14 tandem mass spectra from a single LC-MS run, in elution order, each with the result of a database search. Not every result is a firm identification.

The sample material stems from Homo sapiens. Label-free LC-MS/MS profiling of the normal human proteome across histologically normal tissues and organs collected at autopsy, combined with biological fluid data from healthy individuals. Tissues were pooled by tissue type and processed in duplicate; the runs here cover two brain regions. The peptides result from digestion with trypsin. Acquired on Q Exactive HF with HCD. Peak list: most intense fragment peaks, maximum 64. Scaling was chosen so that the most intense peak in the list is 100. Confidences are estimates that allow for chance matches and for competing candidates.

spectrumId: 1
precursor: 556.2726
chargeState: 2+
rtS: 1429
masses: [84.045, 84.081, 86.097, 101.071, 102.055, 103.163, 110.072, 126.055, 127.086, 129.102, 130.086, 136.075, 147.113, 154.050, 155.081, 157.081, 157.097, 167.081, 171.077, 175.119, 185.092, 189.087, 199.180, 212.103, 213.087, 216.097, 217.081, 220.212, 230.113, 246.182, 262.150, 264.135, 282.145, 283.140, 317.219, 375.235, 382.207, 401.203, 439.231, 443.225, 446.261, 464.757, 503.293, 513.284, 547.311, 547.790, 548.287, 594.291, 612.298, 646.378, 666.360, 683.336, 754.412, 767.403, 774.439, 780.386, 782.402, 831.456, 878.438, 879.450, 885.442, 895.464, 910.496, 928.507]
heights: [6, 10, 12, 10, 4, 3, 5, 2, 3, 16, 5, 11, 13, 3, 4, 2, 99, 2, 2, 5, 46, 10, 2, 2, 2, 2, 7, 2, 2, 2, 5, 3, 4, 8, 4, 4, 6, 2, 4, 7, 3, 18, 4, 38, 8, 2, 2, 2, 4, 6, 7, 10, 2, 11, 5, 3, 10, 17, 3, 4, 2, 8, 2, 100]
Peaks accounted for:
- 86.097: L/I immonium
- 767.403: y(6)
- 136.075: Y immonium
- 189.087: a(2)
- 101.071: Q immonium
- 895.464: y(7)
- 217.081: b(2)
- 666.360: y(5)
- 84.045: E-18 immonium
- 262.150: y(2)
- 175.119: y(1)
- 503.293: y(4)
- 102.055: E immonium
- 439.231: y(7)-18^2
- 375.235: y(3)
- 878.438: y(7)-17
Proposed sequence: SEQTYQLSR, 0.95
Precursor error: +0.1 ppm
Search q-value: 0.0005
Protein: Syntaxin-binding protein 1 (STXBP1, P61764)
Protein positions: 469-477
Peptide ends: one end was not made by the enzyme

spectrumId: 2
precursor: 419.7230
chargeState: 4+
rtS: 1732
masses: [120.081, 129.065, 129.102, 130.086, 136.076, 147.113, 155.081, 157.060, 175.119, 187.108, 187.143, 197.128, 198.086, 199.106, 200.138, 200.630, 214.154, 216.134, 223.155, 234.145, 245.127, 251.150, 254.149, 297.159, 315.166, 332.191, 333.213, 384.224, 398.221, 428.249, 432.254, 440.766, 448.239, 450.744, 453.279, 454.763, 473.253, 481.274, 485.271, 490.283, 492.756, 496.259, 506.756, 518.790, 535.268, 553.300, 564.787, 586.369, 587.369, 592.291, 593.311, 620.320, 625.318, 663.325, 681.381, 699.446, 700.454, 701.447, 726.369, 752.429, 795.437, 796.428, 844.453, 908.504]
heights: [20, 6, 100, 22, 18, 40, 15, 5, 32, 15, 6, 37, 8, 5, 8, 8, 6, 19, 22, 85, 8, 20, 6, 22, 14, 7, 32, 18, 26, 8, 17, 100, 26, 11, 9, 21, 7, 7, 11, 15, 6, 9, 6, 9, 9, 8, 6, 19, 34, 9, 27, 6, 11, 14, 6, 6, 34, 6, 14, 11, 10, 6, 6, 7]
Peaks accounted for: no assignments
Proposed sequence: unidentified

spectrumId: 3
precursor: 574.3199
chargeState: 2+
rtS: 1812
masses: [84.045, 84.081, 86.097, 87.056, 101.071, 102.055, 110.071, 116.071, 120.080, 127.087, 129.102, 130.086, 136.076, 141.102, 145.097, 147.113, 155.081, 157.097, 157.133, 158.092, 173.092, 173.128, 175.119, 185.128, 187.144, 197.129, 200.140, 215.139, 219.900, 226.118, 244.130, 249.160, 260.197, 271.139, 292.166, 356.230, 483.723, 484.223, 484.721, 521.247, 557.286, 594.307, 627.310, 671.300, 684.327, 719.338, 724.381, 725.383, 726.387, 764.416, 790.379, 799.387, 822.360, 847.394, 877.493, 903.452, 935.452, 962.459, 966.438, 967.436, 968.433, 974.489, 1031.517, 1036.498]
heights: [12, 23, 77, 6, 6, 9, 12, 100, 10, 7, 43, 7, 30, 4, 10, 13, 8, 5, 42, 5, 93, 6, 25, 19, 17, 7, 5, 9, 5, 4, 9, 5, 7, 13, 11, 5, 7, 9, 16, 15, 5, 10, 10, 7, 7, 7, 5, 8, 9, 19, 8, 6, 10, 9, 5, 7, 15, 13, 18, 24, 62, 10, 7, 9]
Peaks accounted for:
- 86.097: L/I immonium
- 129.102: a(2)
- 84.081: K-17 immonium
- 764.416: y(8)
- 271.139: b(3)
- 147.113: y(1)
- 594.307: y(6)
- 130.086: y(1)-17
- 87.056: N immonium
- 157.097: b(2)
- 877.493: y(9)
Proposed sequence: VGNLGISGTTTK, 0.80; or none of these, 0.20

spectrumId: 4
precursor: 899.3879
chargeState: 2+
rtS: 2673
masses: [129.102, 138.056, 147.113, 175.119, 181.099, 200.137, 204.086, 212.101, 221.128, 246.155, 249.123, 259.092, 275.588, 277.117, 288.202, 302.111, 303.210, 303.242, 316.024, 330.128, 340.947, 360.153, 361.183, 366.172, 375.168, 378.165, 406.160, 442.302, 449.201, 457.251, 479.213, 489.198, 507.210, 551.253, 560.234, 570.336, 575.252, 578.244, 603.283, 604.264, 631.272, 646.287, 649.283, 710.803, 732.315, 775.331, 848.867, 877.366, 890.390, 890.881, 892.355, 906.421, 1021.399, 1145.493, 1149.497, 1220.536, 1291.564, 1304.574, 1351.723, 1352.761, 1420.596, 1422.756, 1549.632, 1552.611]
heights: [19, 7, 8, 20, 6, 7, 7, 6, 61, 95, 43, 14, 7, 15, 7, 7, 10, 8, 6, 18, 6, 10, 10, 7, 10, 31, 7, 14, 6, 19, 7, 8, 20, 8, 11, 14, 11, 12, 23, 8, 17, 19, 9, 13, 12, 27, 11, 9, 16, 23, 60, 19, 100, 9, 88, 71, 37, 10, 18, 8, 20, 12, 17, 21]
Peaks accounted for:
- 1021.399: y(8)
- 246.155: y(2)
- 1149.497: y(9)
- 1220.536: y(10)
- 221.128: a(2)
- 892.355: y(7)
- 249.123: b(2)
- 1291.564: y(11)
- 378.165: b(3)
- 775.331: y(13)^2
- 890.881: prec-17^2
- 603.283: y(5)
- 1552.611: b(13)
- 1420.596: y(12)
- 507.210: b(4)
- 175.119: y(1)
- 906.421: b(8)
- 646.287: y(11)^2
- 330.128: EEA internal
- 631.272: b(6)-18
- 1549.632: y(13)
- 890.390: prec-18^2
- 277.117: FE internal
- 259.092: EE internal
- 710.803: y(12)^2
- 732.315: y(6)
- 578.244: b(5)
- 560.234: b(5)-18
- 848.867: y(14)^2
- 575.252: y(9)^2
- 360.153: b(3)-18
- 361.183: y(3)
- 649.283: b(6)
- 489.198: b(4)-18
- 479.213: a(4)
- 406.160: FEE internal
- 200.137: AK internal
Proposed sequence: TFEEAAKEC(+57.02)ENQDAR, 0.99
Precursor error: -1.3 ppm
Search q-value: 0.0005
Protein: Versican core protein (VCAN, P13611)
Protein positions: 262-276
Peptide ends: one end was not made by the enzyme

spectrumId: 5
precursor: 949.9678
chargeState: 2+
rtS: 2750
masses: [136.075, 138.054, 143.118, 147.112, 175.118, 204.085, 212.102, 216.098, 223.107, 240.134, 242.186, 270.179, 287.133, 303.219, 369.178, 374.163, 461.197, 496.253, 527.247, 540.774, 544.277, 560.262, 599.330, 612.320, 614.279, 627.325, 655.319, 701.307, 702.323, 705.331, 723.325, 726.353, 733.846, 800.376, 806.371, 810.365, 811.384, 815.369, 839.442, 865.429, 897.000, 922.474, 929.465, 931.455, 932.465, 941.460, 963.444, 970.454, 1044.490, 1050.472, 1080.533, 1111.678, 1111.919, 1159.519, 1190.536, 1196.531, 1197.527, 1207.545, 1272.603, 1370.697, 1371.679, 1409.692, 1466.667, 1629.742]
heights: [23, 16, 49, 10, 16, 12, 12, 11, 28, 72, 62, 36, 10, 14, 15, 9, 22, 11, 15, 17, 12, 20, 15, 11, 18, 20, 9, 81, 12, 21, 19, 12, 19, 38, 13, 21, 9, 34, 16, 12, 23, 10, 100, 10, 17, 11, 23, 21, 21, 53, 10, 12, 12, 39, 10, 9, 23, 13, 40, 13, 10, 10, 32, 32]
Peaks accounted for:
- 929.465: y(8)
- 242.186: a(2)
- 143.118: a(1)
- 1272.603: y(11)
- 1159.519: y(10)
- 270.179: b(2)
- 815.369: y(14)^2
- 1466.667: y(13)
- 1629.742: y(14)
- 136.075: Y immonium
- 705.331: y(12)^2
- 970.454: b(8)
- 1044.490: y(9)
- 627.325: b(5)
- 733.846: y(13)^2
- 175.118: y(1)
- 599.330: a(5)
- 806.371: y(14)-18^2
- 216.098: SQ internal
- 941.460: prec-17^2
- 287.133: y(2)-17
Proposed sequence: (+57.02)-IVYGHLDDPASQEIER, 0.50; or none of these, 0.50

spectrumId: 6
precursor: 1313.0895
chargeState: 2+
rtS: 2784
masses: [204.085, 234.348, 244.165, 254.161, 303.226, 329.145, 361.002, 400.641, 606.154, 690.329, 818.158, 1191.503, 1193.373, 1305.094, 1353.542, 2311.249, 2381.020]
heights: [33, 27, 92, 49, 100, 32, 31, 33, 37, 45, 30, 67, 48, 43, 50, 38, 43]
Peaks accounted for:
- 244.165: y(2)
- 254.161: b(2)
- 690.329: b(6)
- 2381.020: b(21)
- 329.145: EAQ internal
Proposed sequence: RPSPHDEEEFEVEEAAEAQAEPK with an M+1 precursor, 0.60; or none of these, 0.40

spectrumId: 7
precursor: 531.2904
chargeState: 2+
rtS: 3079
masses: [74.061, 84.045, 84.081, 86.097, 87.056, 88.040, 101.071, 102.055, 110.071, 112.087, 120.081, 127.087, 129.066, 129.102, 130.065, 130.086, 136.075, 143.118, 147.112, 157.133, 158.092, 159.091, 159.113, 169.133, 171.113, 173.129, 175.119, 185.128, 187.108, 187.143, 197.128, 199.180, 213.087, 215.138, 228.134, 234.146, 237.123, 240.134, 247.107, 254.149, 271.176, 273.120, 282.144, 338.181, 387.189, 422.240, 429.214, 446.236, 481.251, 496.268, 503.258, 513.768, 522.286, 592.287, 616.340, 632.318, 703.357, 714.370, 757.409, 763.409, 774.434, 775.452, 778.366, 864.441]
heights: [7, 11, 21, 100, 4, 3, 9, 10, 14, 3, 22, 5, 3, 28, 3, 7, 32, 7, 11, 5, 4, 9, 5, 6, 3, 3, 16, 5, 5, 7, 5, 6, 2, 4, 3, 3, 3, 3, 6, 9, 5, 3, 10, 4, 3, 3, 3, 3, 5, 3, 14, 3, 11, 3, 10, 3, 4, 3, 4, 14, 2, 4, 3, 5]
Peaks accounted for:
- 86.097: L/I immonium
- 120.081: F immonium
- 175.119: y(1)
- 503.258: y(5)
- 763.409: y(7)
- 84.045: Q-17 immonium
- 522.286: prec-18^2
- 282.144: b(2)-17
- 616.340: b(5)
- 101.071: Q immonium
- 143.118: LG-28 internal
- 271.176: a(2)
- 158.092: a(1)
- 273.120: y(2)-17
- 88.040: D immonium
- 171.113: LG internal
- 446.236: b(3)
- 429.214: b(3)-17
- 112.087: R-17 immonium
- 228.134: LGG internal
Proposed sequence: (+57.02)-QLFLGGVDR, 0.60; or none of these, 0.40

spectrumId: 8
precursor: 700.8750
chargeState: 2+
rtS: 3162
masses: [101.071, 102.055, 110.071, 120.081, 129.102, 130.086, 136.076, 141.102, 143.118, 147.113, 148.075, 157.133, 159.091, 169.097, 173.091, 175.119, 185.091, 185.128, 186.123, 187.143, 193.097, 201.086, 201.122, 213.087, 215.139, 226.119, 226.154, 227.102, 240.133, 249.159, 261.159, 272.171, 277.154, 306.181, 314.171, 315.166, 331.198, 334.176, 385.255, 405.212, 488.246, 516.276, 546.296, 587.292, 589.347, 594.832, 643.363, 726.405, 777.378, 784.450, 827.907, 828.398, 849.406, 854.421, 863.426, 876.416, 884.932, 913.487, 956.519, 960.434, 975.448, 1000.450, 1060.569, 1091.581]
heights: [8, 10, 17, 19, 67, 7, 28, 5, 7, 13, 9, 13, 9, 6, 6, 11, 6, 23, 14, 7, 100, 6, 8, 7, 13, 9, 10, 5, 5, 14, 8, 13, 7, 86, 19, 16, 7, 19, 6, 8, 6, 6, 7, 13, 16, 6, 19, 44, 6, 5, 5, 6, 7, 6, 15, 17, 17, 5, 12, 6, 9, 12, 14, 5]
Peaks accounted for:
- 120.081: F immonium
- 643.363: y(11)^2
- 315.166: y(3)
- 1060.569: y(9)
- 102.055: E immonium
- 101.071: Q immonium
- 213.087: b(2)
- 594.832: y(10)^2
- 488.246: b(4)
- 185.091: a(2)
- 201.086: y(2)-17
- 913.487: y(8)
- 784.450: y(7)
Proposed sequence: DPKFEVIEKPQA, 0.85; or none of these, 0.15
Precursor error: +0.5 ppm
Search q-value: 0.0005
Protein: ATP synthase peripheral stalk subunit F6, mitochondrial (ATP5PF, P18859)
Protein positions: 97-108
Peptide ends: one end was not made by the enzyme

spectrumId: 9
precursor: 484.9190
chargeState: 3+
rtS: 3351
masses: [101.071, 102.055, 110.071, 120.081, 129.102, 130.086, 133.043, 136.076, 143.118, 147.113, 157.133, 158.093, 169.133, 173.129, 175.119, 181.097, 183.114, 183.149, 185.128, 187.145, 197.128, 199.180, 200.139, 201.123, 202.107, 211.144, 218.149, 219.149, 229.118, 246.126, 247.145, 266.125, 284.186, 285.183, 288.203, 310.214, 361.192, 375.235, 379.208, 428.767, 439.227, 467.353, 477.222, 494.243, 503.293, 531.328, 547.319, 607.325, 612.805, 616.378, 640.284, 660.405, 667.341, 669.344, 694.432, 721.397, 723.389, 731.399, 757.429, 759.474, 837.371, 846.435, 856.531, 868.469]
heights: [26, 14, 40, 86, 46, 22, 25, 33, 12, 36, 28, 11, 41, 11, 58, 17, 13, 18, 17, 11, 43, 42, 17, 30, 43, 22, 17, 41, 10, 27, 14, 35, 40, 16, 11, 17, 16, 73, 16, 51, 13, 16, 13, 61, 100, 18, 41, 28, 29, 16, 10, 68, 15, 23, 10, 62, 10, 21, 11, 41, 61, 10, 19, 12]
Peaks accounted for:
- 503.293: y(4)
- 375.235: y(3)
- 837.371: b(7)
- 175.119: y(1)
- 110.071: H immonium
- 266.125: b(2)
- 607.325: b(5)
- 101.071: Q immonium
- 731.399: y(6)
- 616.378: y(5)
- 379.208: b(3)
- 158.093: y(1)-17
- 288.203: y(2)
- 846.435: y(7)
Proposed sequence: HQLDIDDLQSIR, 0.99
Precursor error: -1.2 ppm
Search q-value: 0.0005
Peptide ends: one end was not made by the enzyme

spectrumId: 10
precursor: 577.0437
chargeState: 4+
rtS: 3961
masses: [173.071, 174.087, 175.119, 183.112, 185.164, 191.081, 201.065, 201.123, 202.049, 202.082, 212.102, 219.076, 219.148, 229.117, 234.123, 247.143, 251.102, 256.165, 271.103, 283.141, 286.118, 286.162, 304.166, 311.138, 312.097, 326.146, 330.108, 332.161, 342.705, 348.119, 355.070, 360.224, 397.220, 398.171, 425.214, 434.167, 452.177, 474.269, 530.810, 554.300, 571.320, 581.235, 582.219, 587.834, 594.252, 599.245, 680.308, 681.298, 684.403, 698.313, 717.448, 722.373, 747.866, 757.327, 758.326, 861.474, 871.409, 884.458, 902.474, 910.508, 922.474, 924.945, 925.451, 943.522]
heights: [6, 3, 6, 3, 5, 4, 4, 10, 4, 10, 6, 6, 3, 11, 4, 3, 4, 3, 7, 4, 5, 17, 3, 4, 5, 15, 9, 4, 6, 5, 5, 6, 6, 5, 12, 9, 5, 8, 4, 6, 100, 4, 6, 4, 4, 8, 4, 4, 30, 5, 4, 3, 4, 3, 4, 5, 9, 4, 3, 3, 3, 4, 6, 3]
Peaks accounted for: no assignments
Proposed sequence: unknown

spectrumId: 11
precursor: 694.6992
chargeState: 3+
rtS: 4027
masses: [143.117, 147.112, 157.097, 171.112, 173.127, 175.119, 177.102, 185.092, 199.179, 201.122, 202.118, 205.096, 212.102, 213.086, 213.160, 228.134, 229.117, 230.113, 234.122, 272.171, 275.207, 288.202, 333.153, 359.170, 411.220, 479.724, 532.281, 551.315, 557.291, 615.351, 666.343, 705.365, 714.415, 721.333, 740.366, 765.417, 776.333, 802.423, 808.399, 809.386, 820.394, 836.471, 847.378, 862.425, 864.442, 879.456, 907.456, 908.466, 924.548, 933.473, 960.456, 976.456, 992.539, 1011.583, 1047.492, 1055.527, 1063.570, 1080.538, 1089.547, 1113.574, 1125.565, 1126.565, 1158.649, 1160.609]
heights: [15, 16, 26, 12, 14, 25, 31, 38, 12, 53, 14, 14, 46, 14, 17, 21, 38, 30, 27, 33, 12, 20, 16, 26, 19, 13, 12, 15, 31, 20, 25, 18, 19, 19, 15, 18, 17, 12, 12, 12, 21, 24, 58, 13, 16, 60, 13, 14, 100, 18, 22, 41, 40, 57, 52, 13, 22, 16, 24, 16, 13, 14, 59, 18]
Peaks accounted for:
- 879.456: y(7)
- 976.456: b(9)
- 992.539: y(8)
- 177.102: a(2)
- 666.343: y(5)
- 1089.547: b(10)
- 721.333: b(6)
- 765.417: y(6)
- 147.112: y(1)
- 551.315: y(4)
- 205.096: b(2)
- 479.724: b(9)-18^2
- 862.425: y(7)-17
- 275.207: y(2)
Proposed sequence: GFLKDC(+57.02)PTGILNVDEFKK with an M+1 precursor, 0.99
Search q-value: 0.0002
Protein: Neuron-specific calcium-binding protein hippocalcin (HPCA, P84074)
Protein positions: 33-50

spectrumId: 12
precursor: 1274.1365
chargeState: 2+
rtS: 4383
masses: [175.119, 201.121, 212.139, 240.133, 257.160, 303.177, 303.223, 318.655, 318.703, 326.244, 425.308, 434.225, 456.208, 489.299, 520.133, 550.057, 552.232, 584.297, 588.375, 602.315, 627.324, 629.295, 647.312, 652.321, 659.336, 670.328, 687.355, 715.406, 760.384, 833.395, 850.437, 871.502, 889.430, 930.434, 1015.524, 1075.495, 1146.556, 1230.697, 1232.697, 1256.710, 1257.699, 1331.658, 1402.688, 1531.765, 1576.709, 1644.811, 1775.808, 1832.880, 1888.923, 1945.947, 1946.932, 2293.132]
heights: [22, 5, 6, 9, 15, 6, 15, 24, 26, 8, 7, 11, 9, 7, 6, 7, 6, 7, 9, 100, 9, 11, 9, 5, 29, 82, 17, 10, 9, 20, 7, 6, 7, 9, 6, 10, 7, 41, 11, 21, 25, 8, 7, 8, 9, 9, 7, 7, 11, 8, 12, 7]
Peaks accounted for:
- 602.315: y(6)
- 257.160: b(2)
- 629.295: b(5)-17
- 434.225: y(4)
- 715.406: y(7)
- 456.208: PAASE internal
- 240.133: b(2)-17
- 1644.811: y(15)
- 1945.947: b(17)
- 1331.658: b(12)
- 1402.688: y(13)
- 1832.880: b(16)
- 584.297: y(6)-18
Proposed sequence: (+57.02)-AKPYEGSILEADC(+57.02)DILIPAASEK, 0.35; or none of these, 0.65

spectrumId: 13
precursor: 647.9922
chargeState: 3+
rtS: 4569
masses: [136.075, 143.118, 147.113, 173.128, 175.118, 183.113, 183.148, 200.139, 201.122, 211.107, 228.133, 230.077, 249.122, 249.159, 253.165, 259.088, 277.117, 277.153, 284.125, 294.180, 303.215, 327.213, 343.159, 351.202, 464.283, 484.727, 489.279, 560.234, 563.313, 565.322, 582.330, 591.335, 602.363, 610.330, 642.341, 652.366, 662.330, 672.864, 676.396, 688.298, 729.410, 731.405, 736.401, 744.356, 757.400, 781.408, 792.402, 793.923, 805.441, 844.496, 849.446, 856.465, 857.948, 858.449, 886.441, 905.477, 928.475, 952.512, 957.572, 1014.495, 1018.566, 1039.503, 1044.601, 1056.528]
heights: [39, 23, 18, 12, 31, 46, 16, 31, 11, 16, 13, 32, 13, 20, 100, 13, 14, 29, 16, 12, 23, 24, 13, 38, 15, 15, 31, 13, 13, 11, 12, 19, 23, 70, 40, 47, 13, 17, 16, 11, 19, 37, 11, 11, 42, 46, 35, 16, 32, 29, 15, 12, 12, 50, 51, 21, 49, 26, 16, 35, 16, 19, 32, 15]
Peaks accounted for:
- 610.330: b(5)
- 886.441: b(7)
- 858.449: a(7)
- 928.475: y(8)
- 652.366: y(6)
- 781.408: y(7)
- 757.400: b(6)
- 351.202: y(3)
- 1014.495: b(8)
- 277.153: y(2)-17
- 327.213: b(2)
- 143.118: a(1)
- 1039.503: y(9)-17
- 147.113: y(1)
- 284.125: PGE internal
- 1056.528: y(9)
- 464.283: y(4)
- 560.234: PGEFE internal
- 294.180: y(2)
Proposed sequence: (+57.02)-IRPGEFEQFESTIGFK, 0.70; or none of these, 0.30

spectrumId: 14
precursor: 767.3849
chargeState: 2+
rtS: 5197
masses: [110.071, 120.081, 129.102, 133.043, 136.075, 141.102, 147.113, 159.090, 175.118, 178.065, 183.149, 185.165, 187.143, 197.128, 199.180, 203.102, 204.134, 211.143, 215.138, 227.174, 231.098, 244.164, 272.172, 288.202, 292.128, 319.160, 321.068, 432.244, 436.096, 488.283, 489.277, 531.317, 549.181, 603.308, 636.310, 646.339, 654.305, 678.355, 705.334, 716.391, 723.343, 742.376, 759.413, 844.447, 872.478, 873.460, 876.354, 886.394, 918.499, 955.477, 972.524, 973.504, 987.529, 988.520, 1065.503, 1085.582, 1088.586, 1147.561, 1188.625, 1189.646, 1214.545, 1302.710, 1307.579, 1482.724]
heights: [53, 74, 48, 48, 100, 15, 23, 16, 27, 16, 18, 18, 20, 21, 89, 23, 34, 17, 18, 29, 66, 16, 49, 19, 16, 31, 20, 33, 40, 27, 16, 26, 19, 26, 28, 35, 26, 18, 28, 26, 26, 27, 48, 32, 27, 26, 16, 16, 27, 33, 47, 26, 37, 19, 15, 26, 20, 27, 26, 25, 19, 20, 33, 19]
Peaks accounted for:
- 199.180: a(2)
- 759.413: y(6)
- 129.102: y(1)-18
- 133.043: C(cam) immonium
- 436.096: C(+57.02)C(+57.02)D internal
- 987.529: y(8)
- 646.339: y(5)
- 432.244: y(3)
- 1307.579: y(10)
- 319.160: y(2)
- 227.174: b(2)
- 1147.561: y(9)
- 654.305: y(10)^2
- 531.317: y(4)
- 147.113: y(1)
- 549.181: IC(+57.02)C(+57.02)D internal
Proposed sequence: LIC(+57.02)C(+57.02)DILDVLD(+57.02)K, 0.75; or none of these, 0.25